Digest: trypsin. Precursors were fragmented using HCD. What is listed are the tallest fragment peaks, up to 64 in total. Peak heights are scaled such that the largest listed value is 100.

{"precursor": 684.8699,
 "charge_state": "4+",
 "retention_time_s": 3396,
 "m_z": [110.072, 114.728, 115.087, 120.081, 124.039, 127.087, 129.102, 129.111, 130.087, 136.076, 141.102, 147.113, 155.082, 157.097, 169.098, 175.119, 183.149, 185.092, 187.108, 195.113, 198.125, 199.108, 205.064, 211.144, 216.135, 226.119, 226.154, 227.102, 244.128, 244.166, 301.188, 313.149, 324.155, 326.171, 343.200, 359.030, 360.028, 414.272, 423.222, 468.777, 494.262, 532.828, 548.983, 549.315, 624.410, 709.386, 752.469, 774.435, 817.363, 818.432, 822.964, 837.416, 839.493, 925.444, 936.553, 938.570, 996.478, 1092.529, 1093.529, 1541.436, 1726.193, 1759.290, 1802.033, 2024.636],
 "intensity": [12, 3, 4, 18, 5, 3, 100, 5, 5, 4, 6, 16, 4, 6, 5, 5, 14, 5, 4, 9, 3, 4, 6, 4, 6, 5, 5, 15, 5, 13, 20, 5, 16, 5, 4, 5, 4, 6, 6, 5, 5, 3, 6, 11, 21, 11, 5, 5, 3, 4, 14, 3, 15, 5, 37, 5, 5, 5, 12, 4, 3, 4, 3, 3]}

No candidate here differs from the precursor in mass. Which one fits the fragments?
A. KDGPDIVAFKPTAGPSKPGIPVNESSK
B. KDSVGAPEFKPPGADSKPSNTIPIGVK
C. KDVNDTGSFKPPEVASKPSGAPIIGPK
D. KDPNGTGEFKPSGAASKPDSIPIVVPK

C - KDVNDTGSFKPPEVASKPSGAPIIGPK. The counts of b and y ions that match are 2 for A, 2 for B, 17 for C and 4 for D.

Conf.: 0.99
Fragment matches: 147.113 = y1, 244.166 = y2, 301.188 = y3, 414.272 = y4, 624.410 = y6, 752.469 = y8, 839.493 = y9, 936.553 = y10, 468.777 = y10^2, 532.828 = y11^2, 774.435 = y16^2, 822.964 = y17^2, 548.983 = y17^3, 244.128 = b2, 343.200 = b3, 817.363 = b8, 1092.529 = b10, 129.102 = y1-H2O, 130.087 = y1-NH3, 226.154 = y2-H2O, 226.119 = b2-H2O, 227.102 = b2-NH3, 326.171 = b3-NH3, 216.135 = a2, 127.087 = int(GP-CO), 141.102 = int(AP-CO), 155.082 = int(GP), 157.097 = int(PS-CO), 169.098 = int(AP), 183.149 = int(PI-CO), 185.092 = int(PS), 195.113 = int(PP), 211.144 = int(PI), 313.149 = int(PSGA), 324.155 = int(PPE), 423.222 = int(PPEV), 494.262 = int(PPEVA), 120.081 = immonium F, 549.315 = y17^3 13C